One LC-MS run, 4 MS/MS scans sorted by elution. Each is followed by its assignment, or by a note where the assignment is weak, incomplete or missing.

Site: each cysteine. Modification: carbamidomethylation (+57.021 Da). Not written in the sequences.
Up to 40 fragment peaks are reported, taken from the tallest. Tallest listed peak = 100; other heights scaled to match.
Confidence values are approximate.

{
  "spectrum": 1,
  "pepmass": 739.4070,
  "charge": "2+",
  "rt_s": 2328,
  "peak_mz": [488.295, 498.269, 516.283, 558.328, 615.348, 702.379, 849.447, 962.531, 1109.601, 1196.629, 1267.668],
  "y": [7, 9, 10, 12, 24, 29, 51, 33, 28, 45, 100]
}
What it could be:
1) PIASFIFSGPTGVGK (prob. 99%)
Cleavages seen: 8 of 14 | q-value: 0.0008
Peak annotations: 558.328 is y6, 615.348 is y7, 702.379 is y8, 849.447 is y9, 962.531 is y10, 1109.601 is y11, 1196.629 is y12, 1267.668 is y13, 516.283 is b5, 498.269 is b5-H2O

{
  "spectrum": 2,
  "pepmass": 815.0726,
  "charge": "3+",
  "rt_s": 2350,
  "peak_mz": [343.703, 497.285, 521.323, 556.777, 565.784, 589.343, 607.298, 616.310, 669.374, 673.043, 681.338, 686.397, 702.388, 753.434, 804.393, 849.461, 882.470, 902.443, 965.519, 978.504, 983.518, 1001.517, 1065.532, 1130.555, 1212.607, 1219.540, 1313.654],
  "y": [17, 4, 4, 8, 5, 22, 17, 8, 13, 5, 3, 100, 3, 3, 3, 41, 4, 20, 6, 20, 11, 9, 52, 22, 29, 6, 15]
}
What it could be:
1) MTPTKPM(+15.99)VVETFSEYPPLGRF (prob. 60%)
2) M(+15.99)TPTKPMVVETFSEYPPLGRF (prob. 25%)
The site of the modification is ambiguous.
Peak annotations, taking the likeliest candidate: 589.343 is y5, 686.397 is y6, 343.703 is y6 2+, 849.461 is y7, 978.504 is y8, 1065.532 is y9, 1212.607 is y10, 1313.654 is y11, 902.443 is b8, 1001.517 is b9, 1130.555 is b10, 565.784 is b10 2+, 616.310 is b11 2+, 669.374 is y6-NH3, 983.518 is b9-H2O, 556.777 is b10-H2O 2+, 607.298 is b11-H2O 2+, 681.338 is b12-NH3 2+, 521.323 is PPLGR internal

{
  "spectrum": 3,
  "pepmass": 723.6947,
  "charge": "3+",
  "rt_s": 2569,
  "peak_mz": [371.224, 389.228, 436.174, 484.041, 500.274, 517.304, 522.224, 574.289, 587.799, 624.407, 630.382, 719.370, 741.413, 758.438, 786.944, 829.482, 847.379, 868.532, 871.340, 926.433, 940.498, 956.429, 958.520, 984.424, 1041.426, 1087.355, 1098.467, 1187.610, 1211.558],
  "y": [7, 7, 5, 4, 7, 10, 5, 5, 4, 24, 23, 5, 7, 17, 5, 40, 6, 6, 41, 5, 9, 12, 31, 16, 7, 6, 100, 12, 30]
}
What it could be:
1) APLESYADIGGLEAQIQEIK + an aluminium ion in place of three protons (+23.958 Da) (site open) (prob. 40%)
Peak annotations: 517.304 is y4, 630.382 is y5, 758.438 is y6, 829.482 is y7, 958.520 is y8, 719.370 is y13 2+, 871.340 is b8, 984.424 is b9, 1098.467 is b11, 1211.558 is b12, 371.224 is y3-H2O, 500.274 is y4-NH3, 741.413 is y6-NH3, 940.498 is y8-H2O, 956.429 is a9

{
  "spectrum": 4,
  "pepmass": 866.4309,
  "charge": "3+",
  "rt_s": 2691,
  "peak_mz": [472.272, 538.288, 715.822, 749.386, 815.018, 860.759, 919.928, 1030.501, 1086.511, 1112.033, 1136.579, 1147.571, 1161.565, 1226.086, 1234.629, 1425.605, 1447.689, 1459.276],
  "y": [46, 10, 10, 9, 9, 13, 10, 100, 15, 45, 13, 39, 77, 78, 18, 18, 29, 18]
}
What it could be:
1) (+27.99)-LEGDRESTLGFVDLLRDDYVEK (prob. 25%)
Peak annotations: 538.288 is y4, 1086.511 is b10, 1447.689 is b13, 1030.501 is b18 2+, 1112.033 is b19 2+, 1161.565 is b20 2+, 1226.086 is b21 2+, 715.822 is b13-NH3 2+, 860.759 is p-NH3 3+

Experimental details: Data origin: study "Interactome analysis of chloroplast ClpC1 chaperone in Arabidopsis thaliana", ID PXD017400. The sample under study is from Arabidopsis thaliana. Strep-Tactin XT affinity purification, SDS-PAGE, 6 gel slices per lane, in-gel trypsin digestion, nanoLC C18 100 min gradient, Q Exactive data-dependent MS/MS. Sample details: material: rosette leaf, StrepTactin affinity eluate. Digest: trypsin. Data acquired on Q Exactive.